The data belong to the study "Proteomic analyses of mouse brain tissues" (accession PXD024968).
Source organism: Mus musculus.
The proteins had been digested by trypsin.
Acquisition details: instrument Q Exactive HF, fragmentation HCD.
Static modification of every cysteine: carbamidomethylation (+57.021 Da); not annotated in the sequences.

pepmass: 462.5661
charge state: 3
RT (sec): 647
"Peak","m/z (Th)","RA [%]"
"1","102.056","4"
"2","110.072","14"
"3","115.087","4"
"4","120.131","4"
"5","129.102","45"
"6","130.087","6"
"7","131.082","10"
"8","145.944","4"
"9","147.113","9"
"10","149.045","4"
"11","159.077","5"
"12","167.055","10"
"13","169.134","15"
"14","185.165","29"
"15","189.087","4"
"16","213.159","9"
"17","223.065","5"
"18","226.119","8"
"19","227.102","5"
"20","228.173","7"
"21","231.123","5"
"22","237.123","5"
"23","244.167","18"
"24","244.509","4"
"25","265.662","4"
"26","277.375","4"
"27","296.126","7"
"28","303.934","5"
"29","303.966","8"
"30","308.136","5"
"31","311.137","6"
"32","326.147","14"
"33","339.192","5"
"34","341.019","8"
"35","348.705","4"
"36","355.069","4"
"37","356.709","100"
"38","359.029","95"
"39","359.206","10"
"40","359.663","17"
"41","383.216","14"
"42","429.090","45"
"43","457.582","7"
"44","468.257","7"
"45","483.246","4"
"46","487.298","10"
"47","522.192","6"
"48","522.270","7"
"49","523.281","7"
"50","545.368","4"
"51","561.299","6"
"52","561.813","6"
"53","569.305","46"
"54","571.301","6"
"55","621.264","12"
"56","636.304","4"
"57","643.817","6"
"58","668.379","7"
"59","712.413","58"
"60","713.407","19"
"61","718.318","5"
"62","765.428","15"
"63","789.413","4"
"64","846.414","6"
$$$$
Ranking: {"VKS[Phospho]PEPVTSHPK": "high, 95%"}
Modifications: phosphorylation on S3 | Formula: C58H97N16O21P | Mass error: +0.9 ppm | Protein's organism: Mus musculus | Measured neutral mass: 1384.676 Da | Residues the ladder does not order: S3-E5, S9-H10
Fragment matches: y5 569.305; y1-H2O 129.102; y2 244.167; b6²⁺ 359.663; y7 765.428; y7²⁺ 383.216; H immonium 110.072; int TSH 326.147; b5 621.264; y1 147.113; y4-NH3²⁺ 226.119; b2 228.173; y4 468.257; int PVTSH 522.270; y6 668.379; b5²⁺ 311.137; b11-H3PO4²⁺ 571.301; y1-NH3 130.087; y11²⁺ 643.817; b6 718.318; int TSH-H2O 308.136; E immonium 102.056